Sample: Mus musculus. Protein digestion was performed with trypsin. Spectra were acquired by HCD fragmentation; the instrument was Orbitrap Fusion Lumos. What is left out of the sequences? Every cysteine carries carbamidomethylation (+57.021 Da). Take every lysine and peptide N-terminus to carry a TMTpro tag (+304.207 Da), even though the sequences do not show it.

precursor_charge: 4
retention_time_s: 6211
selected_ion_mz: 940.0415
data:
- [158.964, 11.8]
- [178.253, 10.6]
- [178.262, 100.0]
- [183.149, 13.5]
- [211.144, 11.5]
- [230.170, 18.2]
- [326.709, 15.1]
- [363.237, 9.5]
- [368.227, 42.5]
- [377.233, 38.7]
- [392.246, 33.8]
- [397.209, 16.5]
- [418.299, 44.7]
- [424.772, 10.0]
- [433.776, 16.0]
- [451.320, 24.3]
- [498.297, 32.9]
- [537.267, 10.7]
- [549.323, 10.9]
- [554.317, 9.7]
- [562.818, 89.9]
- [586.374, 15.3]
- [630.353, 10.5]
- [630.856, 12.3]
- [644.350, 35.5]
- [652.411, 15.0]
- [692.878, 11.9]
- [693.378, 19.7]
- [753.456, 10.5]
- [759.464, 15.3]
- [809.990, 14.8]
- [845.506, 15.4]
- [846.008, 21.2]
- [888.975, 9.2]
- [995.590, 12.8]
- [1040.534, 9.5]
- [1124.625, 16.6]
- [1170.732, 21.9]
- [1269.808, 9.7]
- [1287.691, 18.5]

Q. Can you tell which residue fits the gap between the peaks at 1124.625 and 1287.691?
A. Gap: 163.066 | Match: tyrosine (Y) | Residue mass: 163.063

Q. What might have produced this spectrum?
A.
1. LPHTLEEYPIGEASILATFTVTEGKK - 0.99

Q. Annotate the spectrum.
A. 183.149 [int. PI-28] | 211.144 [int. PI] | 326.709 [b3^2+] | 368.227 [b4-18^2+] | 377.233 [b4^2+] | 397.209 [int. PIGE] | 418.299 [b1] | 424.772 [b5-18^2+] | 433.776 [b5^2+] | 451.320 [y1] | 498.297 [b6^2+] | 562.818 [b7^2+] | 644.350 [b8^2+] | 652.411 [b3] | 692.878 [b9^2+] | 693.378 [b9^2+ iso1] | 753.456 [b4] | 759.464 [y8^2+] | 809.990 [y9^2+] | 845.506 [y10^2+] | 846.008 [y10^2+ iso1] | 995.590 [b6] | 1124.625 [b7] | 1170.732 [y5] | 1269.808 [y6] | 1287.691 [b8]

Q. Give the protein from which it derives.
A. Translation initiation factor IF-2, mitochondrial (Mtif2, Q91YJ5), residues 614 to 639.

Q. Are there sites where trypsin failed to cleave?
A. Missed sites: 1, after K25.

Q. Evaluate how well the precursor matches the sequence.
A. From the calculated m/z, 940.0366, an error of +5.3 ppm follows.